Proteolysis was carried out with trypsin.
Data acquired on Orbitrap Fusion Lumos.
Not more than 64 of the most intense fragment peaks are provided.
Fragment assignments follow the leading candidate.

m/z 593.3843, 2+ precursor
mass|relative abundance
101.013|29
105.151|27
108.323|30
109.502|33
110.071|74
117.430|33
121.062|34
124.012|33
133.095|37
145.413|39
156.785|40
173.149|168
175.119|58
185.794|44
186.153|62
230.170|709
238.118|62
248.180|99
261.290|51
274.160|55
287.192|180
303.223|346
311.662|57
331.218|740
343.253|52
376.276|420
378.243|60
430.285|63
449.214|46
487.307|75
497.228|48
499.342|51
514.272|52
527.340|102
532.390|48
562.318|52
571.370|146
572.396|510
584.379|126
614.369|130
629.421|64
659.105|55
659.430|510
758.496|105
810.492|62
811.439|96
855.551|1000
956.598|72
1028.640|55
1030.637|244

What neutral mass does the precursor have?
Computed: 1184.754 Da. Method: (m/z − 1.00728) × 2.

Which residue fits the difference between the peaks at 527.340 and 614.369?
The distance between the peaks is 87.029, which fits the residue mass of serine (S), 87.032.

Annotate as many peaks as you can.
y1+ (376.276) | y3+ (572.396) | y4+ (659.430) | y5+ (758.496) | y6+ (855.551) | b1+ (331.218) | b3+ (527.340) | b4+ (614.369) | b6+ (810.492) | a1+ (303.223) | a3+ (499.342) | precursor-H2O++ (584.379) | cleaved tag (230.170)

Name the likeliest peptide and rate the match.
[TMT6plex]-TPVSPVK[TMT6plex], probability 95%

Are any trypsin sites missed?
No missed sites.

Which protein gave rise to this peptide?
Ribosomal protein S6 kinase (RPS6KB1, A0A8C0PZC8), residues 444 to 450.

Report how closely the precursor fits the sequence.
Expected m/z 593.3840; deviation +0.5 ppm.

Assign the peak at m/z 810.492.
Ion: b6+. m/z: 810.492. Corresponds to the first 6 residues (TPVSPV), charge 1+.